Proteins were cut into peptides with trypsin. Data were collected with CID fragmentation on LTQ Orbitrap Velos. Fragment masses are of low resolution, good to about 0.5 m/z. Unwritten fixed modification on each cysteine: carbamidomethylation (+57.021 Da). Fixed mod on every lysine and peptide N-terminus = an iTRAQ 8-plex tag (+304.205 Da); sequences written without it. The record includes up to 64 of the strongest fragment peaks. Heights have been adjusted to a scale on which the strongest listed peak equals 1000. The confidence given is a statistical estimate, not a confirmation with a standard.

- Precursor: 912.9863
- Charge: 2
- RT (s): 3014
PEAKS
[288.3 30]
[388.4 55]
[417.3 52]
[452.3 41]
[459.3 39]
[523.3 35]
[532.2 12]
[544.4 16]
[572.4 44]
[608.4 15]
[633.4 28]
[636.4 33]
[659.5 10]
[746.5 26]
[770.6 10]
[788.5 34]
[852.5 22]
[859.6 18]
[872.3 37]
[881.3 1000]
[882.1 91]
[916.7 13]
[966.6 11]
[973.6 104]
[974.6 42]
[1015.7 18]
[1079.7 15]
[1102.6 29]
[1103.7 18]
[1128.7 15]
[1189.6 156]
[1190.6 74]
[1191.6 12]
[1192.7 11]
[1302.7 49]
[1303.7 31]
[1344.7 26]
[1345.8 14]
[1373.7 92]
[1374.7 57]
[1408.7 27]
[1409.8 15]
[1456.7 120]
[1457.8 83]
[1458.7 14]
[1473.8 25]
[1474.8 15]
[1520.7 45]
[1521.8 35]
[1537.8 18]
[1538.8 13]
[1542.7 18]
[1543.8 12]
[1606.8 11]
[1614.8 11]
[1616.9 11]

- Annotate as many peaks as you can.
  288.3 = y2 +IR, 417.3 = y3 +E, 633.4 = y5 +TD, 746.5 = y6 +L, 973.6 = y9 +GGL, 1102.6 = y10 +E, 1189.6 = y11 +S, 1302.7 = y12 +I, 1373.7 = y13 +A, 452.3 = b1 +M[Oxidation], 523.3 = b2 +A, 636.4 = b3 +I, 852.5 = b5 +SE, 1408.7 = b11, 1537.8 = b12 +E, 608.4 = a3, 974.6 = y9 isotope, 1103.7 = y10 isotope, 1190.6 = y11 isotope, 1303.7 = y12 isotope, 1374.7 = y13 isotope, 1409.8 = b11 isotope, 1538.8 = b12 isotope

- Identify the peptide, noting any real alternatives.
  M[Oxidation]AISEGGLLTDEIR
Confidence in the match: secure, 99%